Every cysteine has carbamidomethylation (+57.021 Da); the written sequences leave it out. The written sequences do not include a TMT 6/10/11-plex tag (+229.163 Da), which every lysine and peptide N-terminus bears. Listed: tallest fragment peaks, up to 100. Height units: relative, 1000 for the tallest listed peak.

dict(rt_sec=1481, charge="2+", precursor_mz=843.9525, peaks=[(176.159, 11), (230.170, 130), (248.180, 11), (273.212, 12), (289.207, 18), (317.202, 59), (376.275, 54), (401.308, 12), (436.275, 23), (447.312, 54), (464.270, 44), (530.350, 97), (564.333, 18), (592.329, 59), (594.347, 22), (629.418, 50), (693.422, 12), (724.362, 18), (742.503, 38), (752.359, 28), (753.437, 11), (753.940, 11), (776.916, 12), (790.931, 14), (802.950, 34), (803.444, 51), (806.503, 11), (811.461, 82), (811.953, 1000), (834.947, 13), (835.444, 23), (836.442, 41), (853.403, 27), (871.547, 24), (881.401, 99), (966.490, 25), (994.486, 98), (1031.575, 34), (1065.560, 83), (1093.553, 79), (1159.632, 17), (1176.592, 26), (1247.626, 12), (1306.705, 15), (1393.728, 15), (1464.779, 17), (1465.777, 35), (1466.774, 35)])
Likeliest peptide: SFQCELVM[Oxidation]AK (confidence 0.99)
Precursor error: +1.1 ppm
Bond coverage: 9 of 9
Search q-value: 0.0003
Measured neutral mass: 1685.890 Da
Residues whose order the peaks leave open: none
Ion assignments: 230.17 whole tag, 289.21 a1, 317.20 b1, 376.28 y1, 436.28 a2, 447.31 y2, 464.27 b2, 530.35 y3-CH4SO, 564.33 a3, 592.33 b3, 594.35 y3, 629.42 y4-CH4SO, 693.42 y4, 724.36 a4, 742.50 y5-CH4SO, 752.36 b4, 806.50 y5, 811.95 p-CH4SO^2+, 834.95 p-H2O^2+, 835.44 p-NH3^2+, 853.40 a5, 871.55 y6-CH4SO, 881.40 b5, 966.49 a6, 994.49 b6, 1031.58 y7-CH4SO, 1065.56 a7, 1093.55 b7, 1159.63 y8-CH4SO, 1176.59 b8-CH4SO, 1247.63 b9-CH4SO, 1306.71 y9-CH4SO

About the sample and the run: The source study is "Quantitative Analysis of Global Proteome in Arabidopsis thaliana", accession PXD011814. The sample was obtained from Arabidopsis thaliana. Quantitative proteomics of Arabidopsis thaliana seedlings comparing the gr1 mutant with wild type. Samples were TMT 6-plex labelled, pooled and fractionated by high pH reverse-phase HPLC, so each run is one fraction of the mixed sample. Recorded for this sample: material: seedling. Enzyme: trypsin. Acquisition details: instrument Q Exactive, fragmentation HCD.